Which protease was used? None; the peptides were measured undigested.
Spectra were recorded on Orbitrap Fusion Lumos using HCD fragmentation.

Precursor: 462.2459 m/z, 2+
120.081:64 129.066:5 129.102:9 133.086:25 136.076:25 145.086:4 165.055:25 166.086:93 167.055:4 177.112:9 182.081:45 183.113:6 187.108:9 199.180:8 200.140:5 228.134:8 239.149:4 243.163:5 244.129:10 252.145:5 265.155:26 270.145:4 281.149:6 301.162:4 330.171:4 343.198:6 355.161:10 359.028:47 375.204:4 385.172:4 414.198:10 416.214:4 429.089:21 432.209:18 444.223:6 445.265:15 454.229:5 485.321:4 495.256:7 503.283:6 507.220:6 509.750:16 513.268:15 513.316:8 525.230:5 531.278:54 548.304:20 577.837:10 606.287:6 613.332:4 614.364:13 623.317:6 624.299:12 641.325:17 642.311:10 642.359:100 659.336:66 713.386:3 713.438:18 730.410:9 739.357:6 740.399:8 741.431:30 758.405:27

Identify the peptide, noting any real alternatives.
KDSTVQVF
Conf.: 99%
Next best: none close

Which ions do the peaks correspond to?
[(166.086, "y1"), (265.155, "y2"), (244.129, "b2"), (432.209, "b4"), (531.278, "b5"), (659.336, "b6"), (330.171, "b6^2"), (758.405, "b7"), (375.204, "y3-18"), (414.198, "b4-18"), (513.268, "b5-18"), (641.325, "b6-18"), (642.311, "b6-17"), (740.399, "b7-18"), (503.283, "a5"), (730.410, "a7"), (200.140, "internal VQ-28"), (228.134, "internal VQ"), (416.214, "internal STVQ"), (120.081, "immonium F")]

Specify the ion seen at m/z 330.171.
At m/z 330.171 the ion is b6^2, which denotes the first 6 residues (KDSTVQ), charge 2+.

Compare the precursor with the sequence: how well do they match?
The m/z should be 462.2453 in theory, so the error is +1.4 ppm.